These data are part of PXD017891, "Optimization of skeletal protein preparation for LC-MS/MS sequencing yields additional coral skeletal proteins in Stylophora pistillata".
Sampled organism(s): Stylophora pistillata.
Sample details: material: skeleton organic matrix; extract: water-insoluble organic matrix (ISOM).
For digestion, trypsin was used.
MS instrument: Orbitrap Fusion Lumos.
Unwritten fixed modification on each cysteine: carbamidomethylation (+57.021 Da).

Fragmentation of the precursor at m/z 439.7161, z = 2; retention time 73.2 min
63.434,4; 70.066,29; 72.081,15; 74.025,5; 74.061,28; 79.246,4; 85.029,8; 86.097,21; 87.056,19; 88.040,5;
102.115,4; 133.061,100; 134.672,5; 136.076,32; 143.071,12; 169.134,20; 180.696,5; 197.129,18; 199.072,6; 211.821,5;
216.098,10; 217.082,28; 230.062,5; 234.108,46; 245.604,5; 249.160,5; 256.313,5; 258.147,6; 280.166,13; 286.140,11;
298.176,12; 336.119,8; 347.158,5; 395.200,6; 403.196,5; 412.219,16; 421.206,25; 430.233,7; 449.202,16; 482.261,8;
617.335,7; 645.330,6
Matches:
  YDGLPVTN (0.95)
Molecular formula: C39H59N9O14 | Precursor mass error: -0.6 ppm | Intensity explained: 81% | Cleavages seen: 4 of 7 | Measured neutral mass: 877.418 Da | Residues whose order the peaks leave open: Y1-G3, P5-V6
Peak identities:
70.07	imm P
72.08	imm V
74.06	imm T
86.10	imm L/I
87.06	imm N
88.04	imm D
133.06	y1
136.08	imm Y
169.13	internal PV-CO
197.13	internal PV
216.10	y2-H2O
217.08	y2-NH3
234.11	y2
280.17	internal PVT-H2O
286.14	internal DGL
298.18	internal PVT
336.12	b3
412.22	y4-H2O
421.21	a4
430.23	y4
449.20	b4
645.33	b6